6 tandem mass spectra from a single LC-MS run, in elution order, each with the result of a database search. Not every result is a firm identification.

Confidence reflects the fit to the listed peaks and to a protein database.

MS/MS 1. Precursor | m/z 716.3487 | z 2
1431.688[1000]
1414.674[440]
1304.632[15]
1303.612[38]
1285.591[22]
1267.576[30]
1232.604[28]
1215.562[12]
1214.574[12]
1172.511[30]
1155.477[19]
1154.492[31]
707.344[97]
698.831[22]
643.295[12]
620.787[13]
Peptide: QAEEEREH[Oxidation]FLK, probability 35%; alternatively other, probability 65%
Identified fragments: 643.30 [b10++] | 707.34 [precursor-H2O++] | 1154.49 [b9-H2O+] | 1155.48 [b9-NH3+] | 1172.51 [b9+] | 1214.57 [y9-H2O+] | 1215.56 [y9-NH3+] | 1232.60 [y9+] | 1267.58 [b10-H2O+] | 1285.59 [b10+] | 1303.61 [y10+]

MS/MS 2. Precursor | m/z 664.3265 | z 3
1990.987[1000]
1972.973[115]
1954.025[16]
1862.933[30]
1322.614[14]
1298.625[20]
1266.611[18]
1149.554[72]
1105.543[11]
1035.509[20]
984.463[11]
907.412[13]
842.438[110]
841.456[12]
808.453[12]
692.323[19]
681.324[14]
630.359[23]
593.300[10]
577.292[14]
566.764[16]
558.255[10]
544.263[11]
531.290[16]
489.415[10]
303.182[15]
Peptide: KGDYLDTNKNPDVN[Deamidated]LGAR, probability 85%; alternatively other, probability 15%
Mass error: -9.0 ppm
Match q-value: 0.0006
Identified fragments: 303.18 [y3+] | 531.29 [y5+] | 566.76 [b10-NH3++] | 577.29 [b5+] | 630.36 [y6+] | 681.32 [b12++] | 692.32 [b6+] | 842.44 [y8+] | 907.41 [b8+] | 1035.51 [b9+] | 1149.55 [b10+] | 1990.99 [precursor+]

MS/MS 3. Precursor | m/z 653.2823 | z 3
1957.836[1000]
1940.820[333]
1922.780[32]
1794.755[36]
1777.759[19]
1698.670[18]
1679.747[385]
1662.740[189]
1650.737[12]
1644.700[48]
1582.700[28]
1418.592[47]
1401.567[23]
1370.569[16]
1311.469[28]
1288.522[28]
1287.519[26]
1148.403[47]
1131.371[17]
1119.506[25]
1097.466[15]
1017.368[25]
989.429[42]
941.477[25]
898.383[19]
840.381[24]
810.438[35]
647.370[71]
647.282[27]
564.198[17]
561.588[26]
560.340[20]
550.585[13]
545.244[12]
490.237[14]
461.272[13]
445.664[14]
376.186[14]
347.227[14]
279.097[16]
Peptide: not identified

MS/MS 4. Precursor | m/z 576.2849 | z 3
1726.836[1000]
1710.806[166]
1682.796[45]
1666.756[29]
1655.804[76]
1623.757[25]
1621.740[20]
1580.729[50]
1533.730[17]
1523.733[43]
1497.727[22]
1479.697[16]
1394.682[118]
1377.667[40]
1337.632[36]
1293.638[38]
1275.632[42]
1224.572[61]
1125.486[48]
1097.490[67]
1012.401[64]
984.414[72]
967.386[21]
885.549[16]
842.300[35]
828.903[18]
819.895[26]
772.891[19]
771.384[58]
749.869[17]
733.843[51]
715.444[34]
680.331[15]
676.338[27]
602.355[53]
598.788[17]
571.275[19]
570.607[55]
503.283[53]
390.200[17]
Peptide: ANFTGTPDGLIVIENK with a potassium ion in place of a proton (+37.956 Da) (unlocalised), probability 90%
Identified fragments: 390.20 [y3+] | 503.28 [y4+] | 570.61 [precursor-NH3+++] | 602.36 [y5+] | 715.44 [y6+] | 771.38 [y14++] | 819.90 [y15-NH3++] | 842.30 [b8+] | 885.55 [y8+] | 984.41 [a10+] | 1012.40 [b10+] | 1125.49 [b11+] | 1224.57 [b12+] | 1275.63 [y12-H2O+] | 1293.64 [y12+] | 1337.63 [b13+] | 1377.67 [y13-NH3+] | 1394.68 [y13+] | 1523.73 [y14-H2O+] | 1580.73 [b15+] | 1655.80 [y15+] | 1726.84 [precursor+]

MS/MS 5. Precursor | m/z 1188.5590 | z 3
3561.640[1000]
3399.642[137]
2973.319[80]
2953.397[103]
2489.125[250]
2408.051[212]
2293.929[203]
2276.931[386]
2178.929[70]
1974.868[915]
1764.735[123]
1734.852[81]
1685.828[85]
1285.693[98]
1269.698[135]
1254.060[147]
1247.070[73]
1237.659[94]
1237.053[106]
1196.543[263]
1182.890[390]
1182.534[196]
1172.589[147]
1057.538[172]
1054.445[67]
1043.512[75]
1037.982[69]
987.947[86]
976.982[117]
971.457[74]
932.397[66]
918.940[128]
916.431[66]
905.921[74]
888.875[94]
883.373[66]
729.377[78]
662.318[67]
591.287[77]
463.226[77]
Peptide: AIGQSNEM[Oxidation]LIVIDGMPINNGNNTNDGTTAQSSGGR isolated at M+1, probability 55%; alternatively other, probability 45%
Identified fragments: 463.23 [y5+] | 591.29 [y6+] | 662.32 [y7+] | 987.95 [y20++] | 1172.59 [b11+] | 1182.53 [precursor-NH3+++] | 1237.05 [y25-NH3++] | 1285.69 [b12+] | 1685.83 [b16+] | 1764.74 [y18+] | 1974.87 [y20+]

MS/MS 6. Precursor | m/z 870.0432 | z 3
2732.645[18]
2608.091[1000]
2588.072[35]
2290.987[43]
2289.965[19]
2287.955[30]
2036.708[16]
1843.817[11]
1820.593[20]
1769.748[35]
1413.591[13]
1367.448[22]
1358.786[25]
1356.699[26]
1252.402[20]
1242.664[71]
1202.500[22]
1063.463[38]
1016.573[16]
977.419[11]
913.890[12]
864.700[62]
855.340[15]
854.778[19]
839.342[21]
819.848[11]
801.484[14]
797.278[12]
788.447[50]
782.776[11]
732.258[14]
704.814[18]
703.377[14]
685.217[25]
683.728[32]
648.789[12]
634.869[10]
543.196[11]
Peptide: GFDYGNNAM[Oxidation]DINPEDIESVNVLK with a calcium ion in place of two protons (+37.947 Da); the site is not settled, probability 40%; alternatively other, probability 60%
Identified fragments: 788.45 [y7+] | 839.34 [b8+] | 1016.57 [y9+] | 1063.46 [y19++] | 1202.50 [y21++] | 1242.66 [y11+] | 1252.40 [b11+] | 1356.70 [y12+]

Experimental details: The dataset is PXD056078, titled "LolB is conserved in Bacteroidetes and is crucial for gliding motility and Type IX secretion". Species sampled: Flavobacterium johnsoniae. Protein cleavage by trypsin. Which instrument? timsTOF Pro.